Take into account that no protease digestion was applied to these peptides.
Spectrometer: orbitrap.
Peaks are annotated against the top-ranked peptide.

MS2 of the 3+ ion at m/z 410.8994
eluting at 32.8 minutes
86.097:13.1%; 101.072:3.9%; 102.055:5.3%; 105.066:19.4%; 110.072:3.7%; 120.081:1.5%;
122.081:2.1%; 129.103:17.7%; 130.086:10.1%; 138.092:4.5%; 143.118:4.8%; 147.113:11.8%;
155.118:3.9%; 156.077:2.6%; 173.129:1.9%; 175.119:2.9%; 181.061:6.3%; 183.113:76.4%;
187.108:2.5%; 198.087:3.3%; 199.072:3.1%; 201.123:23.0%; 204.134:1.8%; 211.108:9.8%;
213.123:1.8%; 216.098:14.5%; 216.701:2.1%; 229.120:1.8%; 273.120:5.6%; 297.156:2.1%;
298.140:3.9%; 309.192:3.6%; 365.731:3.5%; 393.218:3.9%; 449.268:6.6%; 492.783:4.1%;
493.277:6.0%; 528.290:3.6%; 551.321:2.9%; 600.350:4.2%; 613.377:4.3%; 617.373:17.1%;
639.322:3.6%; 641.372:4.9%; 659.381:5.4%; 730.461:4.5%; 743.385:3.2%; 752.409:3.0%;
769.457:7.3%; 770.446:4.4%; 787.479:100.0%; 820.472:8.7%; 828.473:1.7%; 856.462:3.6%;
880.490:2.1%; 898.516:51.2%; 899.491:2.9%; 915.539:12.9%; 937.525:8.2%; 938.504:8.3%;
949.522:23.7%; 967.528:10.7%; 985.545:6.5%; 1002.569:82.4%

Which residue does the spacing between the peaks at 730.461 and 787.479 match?
Gap: 57.018 | Match: glycine (G) | Residue mass: 57.021

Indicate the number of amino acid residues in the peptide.
The peptide has 11 residues.

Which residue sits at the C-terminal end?
The residue is lysine (K).

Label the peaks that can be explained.
y1 +K: 147.113
y5: 617.373
y5^2+: 309.192
y6 +L: 730.461
y6^2+: 365.731
y7 +G: 787.479
y8 +Q: 915.539
y9 +S: 1002.569
y10^2+ +V: 551.321
b2 +EV: 229.120
y1-H2O: 129.103
y1-NH3: 130.086
y5-NH3: 600.350
y7-H2O: 769.457
y7-NH3: 770.446
y8-NH3: 898.516
y8-H2O^2+: 449.268
y9-NH3: 985.545
y9-H2O^2+: 492.783
y9-NH3^2+: 493.277
b2-H2O: 211.108
b3-H2O: 298.140
a1: 102.055
a2: 201.123
int VS: 187.108
int SQ-H2O: 198.087
int SQ: 216.098
int SQG: 273.120
Imm-L/I: 86.097
Imm-Q: 101.072

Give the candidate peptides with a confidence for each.
1) EVSQGLSRNLK - confident, 99%

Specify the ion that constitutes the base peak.
m/z: 787.479 | Ion: y7 | Description: the last 7 residues (GLSRNLK), charge 1+

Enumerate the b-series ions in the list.
b2.